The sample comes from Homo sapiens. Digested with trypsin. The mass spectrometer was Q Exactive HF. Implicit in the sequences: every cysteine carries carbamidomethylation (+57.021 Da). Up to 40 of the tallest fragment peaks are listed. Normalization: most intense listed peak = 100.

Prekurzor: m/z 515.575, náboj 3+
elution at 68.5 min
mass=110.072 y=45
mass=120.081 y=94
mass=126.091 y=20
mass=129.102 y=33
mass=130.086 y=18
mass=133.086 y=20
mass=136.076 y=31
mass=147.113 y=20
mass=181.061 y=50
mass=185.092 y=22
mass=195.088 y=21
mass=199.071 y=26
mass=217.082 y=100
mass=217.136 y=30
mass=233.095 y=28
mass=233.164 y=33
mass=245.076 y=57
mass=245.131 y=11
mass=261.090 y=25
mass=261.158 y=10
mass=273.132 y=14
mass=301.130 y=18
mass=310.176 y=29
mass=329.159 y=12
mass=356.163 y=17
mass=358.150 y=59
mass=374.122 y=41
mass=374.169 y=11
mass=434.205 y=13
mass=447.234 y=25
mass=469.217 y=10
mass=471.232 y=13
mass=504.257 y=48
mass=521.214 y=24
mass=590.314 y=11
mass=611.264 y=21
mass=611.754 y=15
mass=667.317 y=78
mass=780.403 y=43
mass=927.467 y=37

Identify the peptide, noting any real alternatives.
DEEMLFIYGHYK (confidence 0.99)

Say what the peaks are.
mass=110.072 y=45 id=imm. H
mass=120.081 y=94 id=imm. F
mass=126.091 y=20 id=?
mass=129.102 y=33 id=y1-18
mass=130.086 y=18 id=y1-17
mass=133.086 y=20 id=?
mass=136.076 y=31 id=imm. Y
mass=147.113 y=20 id=y1
mass=181.061 y=50 id=?
mass=185.092 y=22 id=?
mass=195.088 y=21 id=int(GH)
mass=199.071 y=26 id=?
mass=217.082 y=100 id=a2
mass=217.136 y=30 id=int(ML-28)
mass=233.095 y=28 id=int(EM-28)
mass=233.164 y=33 id=int(LF-28)
mass=245.076 y=57 id=b2
mass=245.131 y=11 id=int(ML)
mass=261.090 y=25 id=int(EM)
mass=261.158 y=10 id=int(LF)
mass=273.132 y=14 id=int(HY-28)
mass=301.130 y=18 id=int(HY)
mass=310.176 y=29 id=y2
mass=329.159 y=12 id=?
mass=356.163 y=17 id=?
mass=358.150 y=59 id=int(YGH)
mass=374.122 y=41 id=b3
mass=374.169 y=11 id=?
mass=434.205 y=13 id=?
mass=447.234 y=25 id=y3
mass=469.217 y=10 id=?
mass=471.232 y=13 id=int(IYGH)
mass=504.257 y=48 id=y4
mass=521.214 y=24 id=int(YGHY)
mass=590.314 y=11 id=?
mass=611.264 y=21 id=?
mass=611.754 y=15 id=?
mass=667.317 y=78 id=y5
mass=780.403 y=43 id=y6
mass=927.467 y=37 id=y7

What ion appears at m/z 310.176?
Ion y2 is the peak at m/z 310.176: the last 2 residues (YK), charge 1+.

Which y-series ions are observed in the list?
y1, y2, y3, y4, y5, y6 and y7.

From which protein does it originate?
Acyl-CoA-binding protein (DBI, P07108), residues 22 to 33.